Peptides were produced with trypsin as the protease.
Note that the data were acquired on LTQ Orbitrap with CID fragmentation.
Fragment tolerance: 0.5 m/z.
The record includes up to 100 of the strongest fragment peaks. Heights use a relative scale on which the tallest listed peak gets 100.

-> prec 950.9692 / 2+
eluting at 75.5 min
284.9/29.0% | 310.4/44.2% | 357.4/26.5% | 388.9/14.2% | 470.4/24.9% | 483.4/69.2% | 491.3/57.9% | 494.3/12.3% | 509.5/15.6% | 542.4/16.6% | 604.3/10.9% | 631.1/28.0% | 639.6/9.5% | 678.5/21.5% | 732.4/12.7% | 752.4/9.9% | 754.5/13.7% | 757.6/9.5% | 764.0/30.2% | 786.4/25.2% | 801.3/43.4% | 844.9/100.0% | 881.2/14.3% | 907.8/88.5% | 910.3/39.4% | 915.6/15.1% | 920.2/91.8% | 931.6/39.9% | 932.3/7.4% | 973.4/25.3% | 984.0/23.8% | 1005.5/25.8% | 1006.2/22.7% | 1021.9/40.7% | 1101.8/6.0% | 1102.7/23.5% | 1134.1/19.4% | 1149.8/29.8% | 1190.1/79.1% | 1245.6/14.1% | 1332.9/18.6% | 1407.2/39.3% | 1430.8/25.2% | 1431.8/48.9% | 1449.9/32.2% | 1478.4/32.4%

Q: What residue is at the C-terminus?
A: K (lysine).

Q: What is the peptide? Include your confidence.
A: DQLIWTQTYEEALYK
ID confidence: 0.99

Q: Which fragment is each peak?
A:
* 310.4 = y(2)
* 494.3 = y(4)
* 752.4 = y(6)
* 915.6 = y(7)
* 1245.6 = y(10)
* 1431.8 = y(11)
* 357.4 = b(3)
* 470.4 = b(4)
* 757.6 = b(6)
* 1149.8 = b(9)
* 639.6 = b(5)-NH3

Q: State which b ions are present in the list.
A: b3, b4, b6 and b9.

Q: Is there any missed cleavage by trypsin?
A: No missed cleavages.

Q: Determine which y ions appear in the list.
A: y2, y4, y6, y7, y10 and y11.